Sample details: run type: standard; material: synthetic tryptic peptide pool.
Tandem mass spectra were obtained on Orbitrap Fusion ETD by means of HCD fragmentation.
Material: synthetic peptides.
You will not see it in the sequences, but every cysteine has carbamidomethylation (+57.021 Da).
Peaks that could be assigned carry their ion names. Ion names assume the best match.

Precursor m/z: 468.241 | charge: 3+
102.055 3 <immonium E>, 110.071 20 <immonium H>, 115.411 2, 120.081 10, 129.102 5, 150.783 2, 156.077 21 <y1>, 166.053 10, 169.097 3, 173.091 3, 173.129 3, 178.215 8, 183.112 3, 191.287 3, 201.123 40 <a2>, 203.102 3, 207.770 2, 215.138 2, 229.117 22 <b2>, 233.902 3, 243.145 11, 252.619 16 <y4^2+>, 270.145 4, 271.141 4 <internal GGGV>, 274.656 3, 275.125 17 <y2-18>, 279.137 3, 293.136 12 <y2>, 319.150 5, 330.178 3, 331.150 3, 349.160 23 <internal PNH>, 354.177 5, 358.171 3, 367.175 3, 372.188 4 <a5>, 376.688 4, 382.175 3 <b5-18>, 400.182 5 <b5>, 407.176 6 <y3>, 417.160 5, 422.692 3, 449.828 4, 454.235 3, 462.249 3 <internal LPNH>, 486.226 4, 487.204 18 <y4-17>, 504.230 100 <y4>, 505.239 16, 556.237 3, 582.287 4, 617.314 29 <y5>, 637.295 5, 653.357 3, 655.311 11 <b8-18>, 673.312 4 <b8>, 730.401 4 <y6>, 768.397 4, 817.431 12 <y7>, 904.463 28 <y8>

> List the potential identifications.
VEGGGVSSLLPNHH
Confidence: confident, 99%